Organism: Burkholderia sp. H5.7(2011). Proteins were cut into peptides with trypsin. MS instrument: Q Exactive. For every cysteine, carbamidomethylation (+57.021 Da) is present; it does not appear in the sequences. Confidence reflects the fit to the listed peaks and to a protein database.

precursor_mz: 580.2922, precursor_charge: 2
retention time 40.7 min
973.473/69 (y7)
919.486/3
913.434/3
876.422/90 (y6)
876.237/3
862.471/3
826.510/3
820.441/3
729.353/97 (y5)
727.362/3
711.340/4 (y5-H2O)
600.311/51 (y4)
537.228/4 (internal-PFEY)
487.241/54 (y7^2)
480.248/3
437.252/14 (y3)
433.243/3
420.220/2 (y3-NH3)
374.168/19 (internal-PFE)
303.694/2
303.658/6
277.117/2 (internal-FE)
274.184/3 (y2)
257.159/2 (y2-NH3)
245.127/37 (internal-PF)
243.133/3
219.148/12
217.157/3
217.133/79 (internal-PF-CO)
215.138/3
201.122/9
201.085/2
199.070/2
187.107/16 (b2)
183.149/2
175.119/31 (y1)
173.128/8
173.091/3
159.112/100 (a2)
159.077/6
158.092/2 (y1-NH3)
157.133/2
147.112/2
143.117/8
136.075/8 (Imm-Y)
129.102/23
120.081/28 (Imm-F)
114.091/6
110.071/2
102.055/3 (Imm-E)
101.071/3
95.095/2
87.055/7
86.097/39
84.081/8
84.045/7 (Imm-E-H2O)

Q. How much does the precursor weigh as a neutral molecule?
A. That works out to 1158.570 Da: (m/z − 1.00728) × 2.

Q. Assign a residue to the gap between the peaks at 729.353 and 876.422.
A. Difference 147.069, in line with phenylalanine (F) (residue mass 147.068).

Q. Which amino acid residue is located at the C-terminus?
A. Arginine, written R.

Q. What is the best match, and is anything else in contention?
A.
1) SVPFEYYVR: 0.99

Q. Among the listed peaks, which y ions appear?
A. y1, y2, y3, y4, y5, y6 and y7.

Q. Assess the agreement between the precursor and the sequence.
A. The m/z should be 580.2928 in theory, so the error is -1.0 ppm.

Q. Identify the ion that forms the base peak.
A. m/z 159.112 is assigned as a2, that is, the first 2 residues (SV), charge 1+, minus CO.